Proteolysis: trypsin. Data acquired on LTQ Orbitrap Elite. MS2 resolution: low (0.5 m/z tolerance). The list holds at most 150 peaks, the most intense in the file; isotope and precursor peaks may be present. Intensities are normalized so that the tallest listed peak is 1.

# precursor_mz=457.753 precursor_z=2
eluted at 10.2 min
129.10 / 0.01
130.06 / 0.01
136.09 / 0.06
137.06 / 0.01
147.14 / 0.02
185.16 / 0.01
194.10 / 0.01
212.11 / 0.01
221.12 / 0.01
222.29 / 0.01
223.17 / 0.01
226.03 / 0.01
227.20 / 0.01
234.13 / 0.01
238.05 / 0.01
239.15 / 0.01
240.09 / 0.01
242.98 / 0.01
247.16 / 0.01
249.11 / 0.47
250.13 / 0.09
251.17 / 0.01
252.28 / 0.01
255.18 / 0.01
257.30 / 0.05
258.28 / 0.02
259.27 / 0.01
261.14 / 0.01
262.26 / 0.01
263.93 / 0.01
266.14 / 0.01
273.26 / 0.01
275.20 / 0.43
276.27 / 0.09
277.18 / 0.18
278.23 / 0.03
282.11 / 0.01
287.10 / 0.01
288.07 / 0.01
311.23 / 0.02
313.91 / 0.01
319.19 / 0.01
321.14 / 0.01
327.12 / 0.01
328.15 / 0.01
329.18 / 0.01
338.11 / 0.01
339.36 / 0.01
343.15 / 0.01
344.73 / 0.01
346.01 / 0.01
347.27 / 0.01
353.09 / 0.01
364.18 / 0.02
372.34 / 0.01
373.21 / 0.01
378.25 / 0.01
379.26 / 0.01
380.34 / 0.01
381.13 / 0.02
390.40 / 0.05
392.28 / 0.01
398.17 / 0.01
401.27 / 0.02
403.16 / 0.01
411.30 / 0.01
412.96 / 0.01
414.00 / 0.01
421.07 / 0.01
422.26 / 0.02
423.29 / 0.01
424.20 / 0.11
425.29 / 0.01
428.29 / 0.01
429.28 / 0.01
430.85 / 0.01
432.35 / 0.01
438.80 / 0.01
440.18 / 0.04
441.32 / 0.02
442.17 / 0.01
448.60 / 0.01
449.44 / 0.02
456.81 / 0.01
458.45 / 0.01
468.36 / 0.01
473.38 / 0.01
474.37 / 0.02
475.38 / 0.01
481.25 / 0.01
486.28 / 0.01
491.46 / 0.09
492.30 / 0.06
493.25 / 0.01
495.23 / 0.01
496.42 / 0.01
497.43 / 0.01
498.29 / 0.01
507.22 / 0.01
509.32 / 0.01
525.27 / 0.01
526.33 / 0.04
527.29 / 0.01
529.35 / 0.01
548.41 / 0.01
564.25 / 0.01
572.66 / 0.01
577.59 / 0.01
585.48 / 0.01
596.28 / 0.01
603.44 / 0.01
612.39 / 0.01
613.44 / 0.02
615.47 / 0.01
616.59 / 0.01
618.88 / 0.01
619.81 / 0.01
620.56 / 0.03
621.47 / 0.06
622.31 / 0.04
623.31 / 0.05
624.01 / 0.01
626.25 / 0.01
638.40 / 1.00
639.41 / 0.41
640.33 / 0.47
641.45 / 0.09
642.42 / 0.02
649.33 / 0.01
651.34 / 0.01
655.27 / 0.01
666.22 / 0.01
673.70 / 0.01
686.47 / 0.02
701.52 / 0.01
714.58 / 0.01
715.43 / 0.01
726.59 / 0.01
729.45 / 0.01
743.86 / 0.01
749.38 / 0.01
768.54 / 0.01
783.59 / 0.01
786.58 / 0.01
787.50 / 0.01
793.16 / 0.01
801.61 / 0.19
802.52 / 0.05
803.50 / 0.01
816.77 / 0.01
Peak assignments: 275.20 y(2), 390.40 y(3), 491.46 y(4), 638.40 y(5), 801.61 y(6), 277.18 b(2), 424.20 b(3), 640.33 b(5), 257.30 y(2)-H2O, 620.56 y(5)-H2O, 621.47 y(5)-NH3, 623.31 b(5)-NH3, 249.11 a(2), 136.09 Imm-Y, 425.29 b(3) 13C, 639.41 y(5) 13C, 641.45 b(5) 13C, 802.52 y(6) 13C
Best hit: IYFTDKK (prob. 0.99)
Modified residues: none
Elemental formula: C44H67N9O12
Matched intensity: 73%
Backbone bonds with an ion: 5 of 6
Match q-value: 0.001
Measured neutral mass: 913.491 Da
Order not shown by the fragments: none